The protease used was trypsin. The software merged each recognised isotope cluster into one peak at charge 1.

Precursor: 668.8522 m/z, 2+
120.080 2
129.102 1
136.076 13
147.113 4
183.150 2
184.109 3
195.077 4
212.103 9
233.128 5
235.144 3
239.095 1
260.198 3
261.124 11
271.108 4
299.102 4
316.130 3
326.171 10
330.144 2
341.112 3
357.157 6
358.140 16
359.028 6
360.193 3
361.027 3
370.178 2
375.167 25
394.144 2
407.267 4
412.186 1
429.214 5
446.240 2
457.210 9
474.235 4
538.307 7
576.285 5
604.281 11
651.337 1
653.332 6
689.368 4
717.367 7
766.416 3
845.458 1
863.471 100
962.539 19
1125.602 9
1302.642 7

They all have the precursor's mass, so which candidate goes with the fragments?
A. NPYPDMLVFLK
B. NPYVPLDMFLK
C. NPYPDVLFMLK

It is B, NPYVPLDMFLK.

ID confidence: firm, 99%
Interpreted peaks:
120.080,imm F
129.102,y1-H2O
136.076,imm Y
147.113,y1
184.109,a2
195.077,b2-NH3
212.103,b2
233.128,internal PY-CO
260.198,y2
261.124,internal PY
326.171,internal PLD
357.157,b3-H2O
358.140,b3-NH3
360.193,internal PYV
375.167,b3
394.144,internal DMF
407.267,y3
446.240,a4
457.210,b4-NH3
474.235,b4
538.307,y4
604.281,internal PLDMF
653.332,y5
717.367,internal PLDMFL
766.416,y6
845.458,y7-H2O
863.471,y7
962.539,y8
1125.602,y9